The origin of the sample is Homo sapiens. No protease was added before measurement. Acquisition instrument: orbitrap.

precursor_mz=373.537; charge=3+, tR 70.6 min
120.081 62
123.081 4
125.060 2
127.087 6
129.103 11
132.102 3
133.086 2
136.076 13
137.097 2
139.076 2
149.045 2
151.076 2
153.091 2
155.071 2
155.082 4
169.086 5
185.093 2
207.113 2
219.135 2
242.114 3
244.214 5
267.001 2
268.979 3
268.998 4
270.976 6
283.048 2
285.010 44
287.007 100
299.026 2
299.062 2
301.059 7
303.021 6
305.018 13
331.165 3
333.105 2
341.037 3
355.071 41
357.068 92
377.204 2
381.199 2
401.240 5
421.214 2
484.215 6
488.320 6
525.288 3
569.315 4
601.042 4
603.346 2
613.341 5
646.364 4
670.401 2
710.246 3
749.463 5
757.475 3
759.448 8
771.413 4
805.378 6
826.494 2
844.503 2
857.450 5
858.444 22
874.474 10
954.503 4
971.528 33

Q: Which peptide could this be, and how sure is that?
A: FPDRDLRSL
Estimated confidence: secure, 99%

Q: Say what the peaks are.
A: 120.081 (imm(F)); 132.102 (y1); 219.135 (y2); 484.215 (PDRD internal); 488.320 (y4); 603.346 (y5); 759.448 (y6); 857.450 (y7-NH3); 874.474 (y7); 954.503 (y8-NH3); 971.528 (y8)

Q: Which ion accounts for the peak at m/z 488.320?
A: m/z 488.320 corresponds to y4, i.e. the last 4 residues (LRSL), charge 1+.

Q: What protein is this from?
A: Histone-lysine N-methyltransferase MECOM (MECOM, Q03112), residues 710 to 718.

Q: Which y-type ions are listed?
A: y1, y2, y4, y5, y6, y7 and y8.